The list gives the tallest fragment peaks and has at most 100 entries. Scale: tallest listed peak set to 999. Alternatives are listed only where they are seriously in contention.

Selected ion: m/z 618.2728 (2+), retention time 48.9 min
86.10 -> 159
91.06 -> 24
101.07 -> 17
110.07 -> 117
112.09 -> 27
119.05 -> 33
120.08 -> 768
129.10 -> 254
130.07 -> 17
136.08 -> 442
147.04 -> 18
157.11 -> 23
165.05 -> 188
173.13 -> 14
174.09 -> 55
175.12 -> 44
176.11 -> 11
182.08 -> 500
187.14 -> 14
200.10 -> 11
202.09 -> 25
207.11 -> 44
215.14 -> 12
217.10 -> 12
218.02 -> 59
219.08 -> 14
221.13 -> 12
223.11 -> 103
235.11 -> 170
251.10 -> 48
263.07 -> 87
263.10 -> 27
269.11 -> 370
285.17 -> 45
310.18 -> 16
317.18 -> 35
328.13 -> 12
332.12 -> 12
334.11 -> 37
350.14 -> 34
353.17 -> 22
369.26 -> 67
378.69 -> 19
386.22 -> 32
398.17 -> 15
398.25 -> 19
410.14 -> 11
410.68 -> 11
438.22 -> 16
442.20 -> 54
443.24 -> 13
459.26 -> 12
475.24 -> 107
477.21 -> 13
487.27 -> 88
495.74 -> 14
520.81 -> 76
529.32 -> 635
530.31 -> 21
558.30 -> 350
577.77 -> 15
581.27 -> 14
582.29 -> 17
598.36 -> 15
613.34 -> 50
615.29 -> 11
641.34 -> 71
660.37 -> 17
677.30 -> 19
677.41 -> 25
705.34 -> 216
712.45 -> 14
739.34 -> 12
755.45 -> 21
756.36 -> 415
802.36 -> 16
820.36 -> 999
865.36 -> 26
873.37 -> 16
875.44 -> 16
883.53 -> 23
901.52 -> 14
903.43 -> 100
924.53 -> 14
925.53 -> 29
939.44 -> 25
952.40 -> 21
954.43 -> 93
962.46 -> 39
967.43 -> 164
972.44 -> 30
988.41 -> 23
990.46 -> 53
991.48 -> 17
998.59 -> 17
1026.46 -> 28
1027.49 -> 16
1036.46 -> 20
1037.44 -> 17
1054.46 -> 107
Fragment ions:
mz,ion
182.08,y1 +Y
269.11,y2 +S
285.17,b2 +RQ
386.22,b3 +T
487.27,b4 +T
558.30,b5 +A
705.34,b6 +M[+15.9949]
353.17,b6++
820.36,b7 +D
410.68,b7++
967.43,b8 +F
1054.46,b9 +S
251.10,y2-H2O
398.17,y3-H2O
641.34,b6-CH4SO
756.36,b7-CH4SO
802.36,b7-H2O
903.43,b8-CH4SO
1036.46,b9-H2O
1037.44,b9-NH3
459.26,a4
530.31,a5
939.44,a8
207.11,internal FS-CO
219.08,internal AM[+15.9949]
235.11,internal FS
263.07,internal M[+15.9949]D
263.10,internal DF
334.11,internal AM[+15.9949]D
350.14,internal DFS
410.14,internal M[+15.9949]DF
101.07,imm Q
112.09,imm R-NH3
120.08,imm F
136.08,imm Y
Proposed sequence: RQTTAM[+15.9949]DFSY
Confidence: very strong
PTMs: oxidation on M6
Theoretical neutral mass: 1234.5288 Da
Precursor error: +1.8 ppm
Intensity explained: 64%
Bonds covered: 8 of 9
Protein: Prolow-density lipoprotein receptor-related protein 1 (LRP1, Q07954)

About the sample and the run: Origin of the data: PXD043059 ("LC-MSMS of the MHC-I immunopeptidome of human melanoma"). Taxonomy: Homo sapiens. Recorded for this sample: extract: MHC class I immunoprecipitated peptides. The analysis was done without digesting the sample with a protease. Spectrometer: orbitrap.